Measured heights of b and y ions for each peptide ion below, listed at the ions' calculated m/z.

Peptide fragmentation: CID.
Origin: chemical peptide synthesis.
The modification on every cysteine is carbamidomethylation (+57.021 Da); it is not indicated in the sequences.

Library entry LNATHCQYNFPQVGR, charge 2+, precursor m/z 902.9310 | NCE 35
299.171 (241) (b3)
331.209 (518) (y3)
400.219 (102) (b4)
409.219 (562) (y7++)
413.187 (177) (b7++)
537.278 (1521) (b5)
556.320 (10000) (y5)
625.275 (351) (b10++)
634.796 (690) (y10++)
697.309 (2629) (b6)
703.325 (9780) (y11++)
703.389 (9780) (y6)
753.849 (3020) (y12++)
789.368 (3213) (y13++)
817.432 (4331) (y7)
846.389 (2524) (y14++)
980.495 (4009) (y8)
988.431 (1946) (b8)
1102.474 (4026) (b9)
1108.553 (4688) (y9)
1249.542 (6929) (b10)
1268.584 (8452) (y10)
1346.595 (492) (b11)
1405.643 (2883) (y11)
1474.653 (262) (b12)
1506.691 (535) (y12)
1573.722 (2325) (b13)
1577.728 (144) (y13)
1630.743 (727) (b14)

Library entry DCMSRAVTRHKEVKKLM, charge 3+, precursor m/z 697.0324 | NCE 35
196.122 (4) (y3++)
260.170 (56) (y4++)
263.142 (518) (y2)
276.065 (97) (b2)
325.623 (9) (b5++)
374.225 (84) (y6++)
391.237 (824) (y3)
407.105 (27) (b3)
410.676 (41) (b7++)
438.273 (28) (y7++)
461.199 (42) (b8++)
494.137 (120) (b4)
506.802 (137) (y8++)
519.332 (306) (y4)
539.250 (861) (b9++)
607.779 (352) (b10++)
618.401 (1137) (y5)
635.377 (337) (y10++)
650.238 (306) (b5)
671.827 (1380) (b11++)
684.911 (2110) (y11++)
720.429 (132) (y12++)
721.276 (175) (b6)
736.348 (1606) (b12++)
747.443 (164) (y6)
785.883 (1361) (b13++)
798.480 (238) (y13++)
820.344 (192) (b7)
849.930 (10000) (b14++)
875.538 (199) (y7)
907.516 (1019) (y15++)
913.977 (5395) (b15++)
921.392 (329) (b8)
970.519 (603) (b16++)
987.532 (40) (y16++)
1012.597 (331) (y8)
1077.493 (123) (b9)
1168.698 (4) (y9)
1269.746 (6) (y10)
1342.647 (3) (b11)
1368.814 (6) (y11)
1439.852 (4) (y12)

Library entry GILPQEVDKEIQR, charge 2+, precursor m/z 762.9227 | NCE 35
284.197 (75) (b3)
303.178 (65) (y2)
381.250 (26) (b4)
416.262 (300) (y3)
444.251 (15) (y7++)
508.772 (77) (y8++)
545.304 (303) (y4)
555.295 (48) (b10++)
572.801 (139) (y9++)
621.328 (10000) (y10++)
638.351 (84) (b6)
673.399 (1459) (y5)
675.867 (30) (b12++)
677.870 (2372) (y11++)
734.412 (83) (y12++)
737.419 (136) (b7)
788.426 (559) (y6)
852.446 (345) (b8)
887.495 (526) (y7)
980.541 (26) (b9)
1016.537 (615) (y8)
1109.584 (204) (b10)
1144.596 (152) (y9)
1222.668 (87) (b11)
1241.648 (1591) (y10)
1350.726 (155) (b12)
1354.733 (43) (y11)

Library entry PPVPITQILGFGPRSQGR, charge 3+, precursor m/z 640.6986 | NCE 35
195.113 (63) (b2)
232.140 (5) (y2)
294.181 (586) (b3)
302.170 (3) (y5++)
350.696 (30) (y6++)
360.199 (14) (y3)
379.207 (20) (y7++)
391.234 (44) (b4)
447.231 (54) (y4)
452.741 (39) (y8++)
481.252 (159) (y9++)
504.318 (53) (b5)
537.794 (226) (y10++)
594.336 (206) (y11++)
603.332 (17) (y5)
605.366 (45) (b6)
658.365 (164) (y12++)
700.385 (53) (y6)
708.889 (1340) (y13++)
733.424 (95) (b7)
737.432 (21) (b14++)
757.406 (30) (y7)
765.431 (397) (y14++)
780.948 (14) (b15++)
813.957 (10000) (y15++)
844.978 (24) (b16++)
846.508 (98) (b8)
863.492 (1300) (y16++)
873.489 (84) (b17++)
904.475 (22) (y8)
959.592 (24) (b9)
961.496 (24) (y9)
1016.614 (37) (b10)
1074.580 (11) (y10)
1163.682 (5) (b11)
1187.664 (2) (y11)
1220.704 (2) (b12)
1529.855 (1) (y14)

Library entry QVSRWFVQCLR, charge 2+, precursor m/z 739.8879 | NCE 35
228.134 (659) (b2)
288.203 (967) (y2)
315.166 (304) (b3)
329.177 (177) (b5++)
338.184 (998) (y5++)
411.718 (892) (y6++)
448.234 (2632) (y3)
452.245 (113) (b7++)
471.267 (2454) (b4)
516.275 (1345) (b8++)
576.292 (4490) (y4)
582.808 (1040) (y8++)
596.290 (701) (b9++)
626.324 (2089) (y9++)
652.832 (690) (b10++)
657.347 (1076) (b5)
675.361 (6626) (y5)
804.415 (2411) (b6)
822.429 (5703) (y6)
903.484 (5361) (b7)
1008.508 (10000) (y7)
1031.542 (4058) (b8)
1164.609 (684) (y8)
1191.573 (1653) (b9)
1251.641 (238) (y9)
1304.657 (4375) (b10)
1350.710 (346) (y10)